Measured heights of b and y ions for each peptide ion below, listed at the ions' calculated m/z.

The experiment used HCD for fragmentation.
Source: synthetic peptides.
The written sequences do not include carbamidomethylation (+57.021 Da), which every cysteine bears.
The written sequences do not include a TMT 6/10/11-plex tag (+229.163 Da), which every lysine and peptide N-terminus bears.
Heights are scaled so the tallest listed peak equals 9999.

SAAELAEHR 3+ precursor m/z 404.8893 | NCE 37
156.593 [300] "y2++"
175.119 [5497] "y1"
256.632 [500] "y4++"
312.178 [5097] "y2"
313.174 [800] "y5++"
317.202 [1999] "b1"
388.239 [6601] "b2"
441.220 [2199] "y3"
459.276 [9701] "b3"
512.258 [6098] "y4"
588.319 [9999] "b4"
625.342 [1800] "y5"
701.403 [900] "b5"
754.384 [400] "y6"

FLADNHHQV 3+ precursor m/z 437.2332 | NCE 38
118.086 [900] "y1"
246.145 [300] "y2"
317.656 [100] "y5++"
377.239 [9999] "b1"
383.204 [1100] "y3"
464.248 [400] "b6++"
490.323 [5497] "b2"
520.263 [200] "y4"
532.777 [300] "b7++"
561.360 [1400] "b3"
676.387 [2700] "b4"
790.430 [1999] "b5"
927.489 [900] "b6"

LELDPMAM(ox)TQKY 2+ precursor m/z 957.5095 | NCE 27
343.254 [1053] "b1"
472.297 [1053] "b2"
539.339 [526] "y2"
585.381 [1053] "b3"
700.408 [9999] "b4"
768.445 [526] "y4"
866.973 [2106] "b11++"
1214.611 [5790] "y8"
1329.638 [526] "y9"

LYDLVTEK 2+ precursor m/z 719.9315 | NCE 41
343.254 [3501] "b1"
376.276 [3100] "y1"
505.318 [1800] "y2"
506.318 [1899] "b2"
606.366 [4099] "y3"
621.345 [9999] "b3"
705.434 [1700] "y4"
734.429 [4099] "b4"
818.518 [1600] "y5"
833.497 [1899] "b5"
933.545 [1000] "y6"
934.545 [1200] "b6"
1063.587 [600] "b7"
1096.609 [1200] "y7"

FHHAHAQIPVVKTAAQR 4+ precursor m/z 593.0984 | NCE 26
175.119 [1600] "y1"
303.178 [100] "y2"
326.182 [1300] "b3++"
361.700 [1100] "b4++"
374.215 [200] "y3"
377.239 [600] "b1"
430.230 [2500] "b5++"
445.252 [200] "y4"
452.282 [100] "y6++"
465.748 [1999] "b6++"
501.816 [400] "y7++"
514.298 [2800] "b2"
529.778 [4199] "b7++"
546.299 [400] "y5"
550.000 [1500] "y13+++"
551.351 [300] "y8++"
573.679 [200] "y14+++"
586.320 [1700] "b8++"
599.877 [9999] "y9++"
608.698 [100] "b12+++"
619.365 [400] "y15+++"
642.381 [100] "b13+++"
651.356 [1999] "b3"
656.419 [1800] "y10++"
684.380 [200] "b10++"
720.448 [1800] "y11++"
722.394 [3200] "b4"
755.967 [3300] "y12++"
824.496 [1100] "y13++"
859.452 [200] "b5"
860.015 [300] "y14++"
903.557 [200] "y6"
1002.626 [200] "y7"
1058.548 [100] "b7"
1198.747 [1600] "y9"
1439.890 [100] "y11"

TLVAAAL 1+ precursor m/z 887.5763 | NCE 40
203.139 [200] "y2"
331.218 [5497] "b1"
444.302 [9999] "b2"
543.370 [8998] "b3"
614.407 [7900] "b4"
685.445 [5000] "b5"
756.482 [1700] "b6"

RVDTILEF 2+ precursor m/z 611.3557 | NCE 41
166.086 [2400] "y1"
351.211 [9999] "b4++"
386.271 [400] "b1"
407.753 [2400] "b5++"
464.295 [1899] "b6++"
485.340 [200] "b2"
528.816 [900] "b7++"
600.367 [2300] "b3"
701.414 [3999] "b4"
814.498 [2099] "b5"
927.582 [900] "b6"
1056.625 [400] "b7"

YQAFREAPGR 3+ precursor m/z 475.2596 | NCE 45
165.100 [800] "y3++"
175.119 [8197] "y1"
232.140 [1200] "y2"
329.193 [5200] "y3"
393.234 [6601] "b1"
400.230 [6000] "y4"
416.725 [300] "y7++"
448.253 [1899] "b5++"
452.243 [400] "y8++"
512.774 [1800] "b6++"
516.273 [600] "y9++"
521.292 [9999] "b2"
529.273 [3601] "y5"
548.293 [600] "b7++"
592.329 [4799] "b3"
625.330 [500] "b9++"
739.398 [1500] "b4"